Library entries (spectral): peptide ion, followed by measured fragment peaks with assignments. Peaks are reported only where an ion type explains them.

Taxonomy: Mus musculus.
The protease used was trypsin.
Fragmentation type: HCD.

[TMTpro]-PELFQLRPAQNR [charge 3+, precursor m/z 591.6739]
112.087: 19 = imm R-NH3
120.081: 67 = imm F
157.108: 5 = y1-H2O
158.092: 13 = y1-NH3
175.119: 54 = y1
272.135: 5 = y2-NH3
289.162: 6 = y2
293.159: 5 = y5^2
297.155: 5 = int(PAQ)
305.214: 17 = whole tag
488.258: 6 = y4
531.311: 39 = b2
565.313: 7 = y9^2
568.284: 14 = y5-NH3
585.310: 100 = y5
585.671: 8 = p-H2O^3
586.001: 14 = p-NH3^3
594.857: 20 = b7^2
616.400: 6 = a3
621.857: 47 = y10^2
644.395: 50 = b3
678.901: 5 = b9^2
679.405: 6 = b9^2 13C
724.384: 19 = y6-NH3
742.928: 13 = b10^2
763.468: 7 = a4
791.465: 20 = b4
837.469: 37 = y7-NH3
919.522: 10 = b5
965.529: 31 = y8-NH3
1112.596: 31 = y9-NH3
1225.680: 14 = y10-NH3
1354.719: 10 = y11-NH3
Assignment confidence: 99%

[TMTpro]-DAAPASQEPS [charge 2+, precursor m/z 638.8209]
141.103: 5 = int(AP-CO)
169.097: 5 = int(AP)
203.103: 100 = y2
216.098: 6 = int(SQ)
238.119: 6 = int(PAS-H2O)
256.129: 6 = int(PAS)
258.108: 7 = int(QE)
420.244: 12 = b1
491.282: 20 = b2
534.325: 6 = a3
562.318: 100 = b3
702.414: 7 = a5
730.409: 22 = b5
817.443: 8 = b6
945.496: 9 = b7
1074.543: 13 = b8
Assignment confidence: 99%